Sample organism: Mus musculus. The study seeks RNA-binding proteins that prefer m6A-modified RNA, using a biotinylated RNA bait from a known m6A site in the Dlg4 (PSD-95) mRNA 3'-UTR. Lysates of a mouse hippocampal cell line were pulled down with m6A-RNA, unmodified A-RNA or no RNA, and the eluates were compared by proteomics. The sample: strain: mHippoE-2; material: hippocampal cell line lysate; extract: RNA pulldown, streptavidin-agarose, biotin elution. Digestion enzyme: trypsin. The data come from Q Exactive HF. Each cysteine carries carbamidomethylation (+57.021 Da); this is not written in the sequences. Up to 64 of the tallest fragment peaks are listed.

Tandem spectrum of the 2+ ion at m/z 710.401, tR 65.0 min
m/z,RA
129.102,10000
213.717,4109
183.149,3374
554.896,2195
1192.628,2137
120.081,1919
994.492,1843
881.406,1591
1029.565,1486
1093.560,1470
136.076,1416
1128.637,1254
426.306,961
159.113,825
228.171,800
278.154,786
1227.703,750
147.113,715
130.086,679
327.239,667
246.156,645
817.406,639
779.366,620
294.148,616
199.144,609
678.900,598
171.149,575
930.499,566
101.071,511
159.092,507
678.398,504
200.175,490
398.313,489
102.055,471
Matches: {"KVVVLMDLEVM(ox)K": 0.55, "KVVVLM(ox)DLEVMK": 0.40}
From protein: Replication protein A 70 kDa DNA-binding subunit (Rpa1, Q8VEE4); Species: Mus musculus; Observed mass: 1418.787 Da
Peak assignments, taking the likeliest candidate:
- 147.113: y1
- 294.148: y2
- 881.406: y7
- 994.492: y8
- 1093.560: y9
- 1192.628: y10
- 228.171: b2
- 327.239: b3
- 426.306: b4
- 129.102: y1-H2O
- 130.086: y1-NH3
- 817.406: y7-CH4SO
- 930.499: y8-CH4SO
- 1029.565: y9-CH4SO
- 1128.637: y10-CH4SO
- 1227.703: y11-CH4SO
- 200.175: a2
- 398.313: a4
- 678.398: precursor-CH4SO^2+
- 102.055: imm(E)
- 678.900: precursor-CH4SO^2+ iso1